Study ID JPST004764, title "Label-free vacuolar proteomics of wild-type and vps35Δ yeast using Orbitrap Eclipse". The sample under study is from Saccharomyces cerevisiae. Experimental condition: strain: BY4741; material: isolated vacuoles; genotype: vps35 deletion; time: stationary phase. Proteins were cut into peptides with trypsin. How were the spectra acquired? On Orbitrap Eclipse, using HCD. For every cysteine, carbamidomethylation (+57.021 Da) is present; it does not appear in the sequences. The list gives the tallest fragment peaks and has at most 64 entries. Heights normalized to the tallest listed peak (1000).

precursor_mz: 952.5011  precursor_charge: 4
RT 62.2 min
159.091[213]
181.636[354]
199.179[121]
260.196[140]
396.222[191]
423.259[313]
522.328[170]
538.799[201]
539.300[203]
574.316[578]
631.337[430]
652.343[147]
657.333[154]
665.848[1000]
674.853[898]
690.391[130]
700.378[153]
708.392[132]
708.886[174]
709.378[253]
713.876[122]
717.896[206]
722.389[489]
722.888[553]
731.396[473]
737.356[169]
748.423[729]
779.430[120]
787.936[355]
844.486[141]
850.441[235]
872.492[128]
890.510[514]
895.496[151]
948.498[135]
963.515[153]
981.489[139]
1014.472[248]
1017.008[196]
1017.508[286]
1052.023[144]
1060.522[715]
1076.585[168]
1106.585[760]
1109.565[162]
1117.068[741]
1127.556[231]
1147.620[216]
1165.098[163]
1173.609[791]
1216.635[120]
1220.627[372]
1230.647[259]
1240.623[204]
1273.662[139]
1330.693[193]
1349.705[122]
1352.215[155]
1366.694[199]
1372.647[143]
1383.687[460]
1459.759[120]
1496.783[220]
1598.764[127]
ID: KPVDLHTVWANSIILSADVNHLYNPNFPEVYLK 0.99
Modifications: none
Calculated mass: 3805.9832 Da
Precursor error: -2.1 ppm
Bond coverage: 21 of 32
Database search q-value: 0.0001
Taxon: Saccharomyces cerevisiae
Neutral mass: 3805.975 Da
Marked peaks: {"665.848": "b12-H2O++", "674.853": "b12++", "1173.609": "y20++", "1106.585": "y9", "1117.068": "y19++", "748.423": "y6", "1060.522": "y18++", "574.316": "b10++", "722.888": "b13-NH3++", "890.510": "b8", "722.389": "b13-H2O++", "731.396": "b13++", "1383.687": "y11", "631.337": "b11++", "1220.627": "y10", "787.936": "b14++", "423.259": "y3", "1017.508": "y17++ isotope", "1496.783": "y12", "1147.620": "b10", "159.091": "Imm-W", "539.300": "b9++ isotope", "538.799": "b9++", "1017.008": "y17++", "1330.693": "y23++", "396.222": "b7++", "522.328": "y4", "1076.585": "b9", "1165.098": "y20-NH3++", "895.496": "y7", "844.486": "b15++", "260.196": "y2", "981.489": "y16++", "1273.662": "y22++", "690.391": "b6", "872.492": "b8-H2O", "779.430": "b14-NH3++"}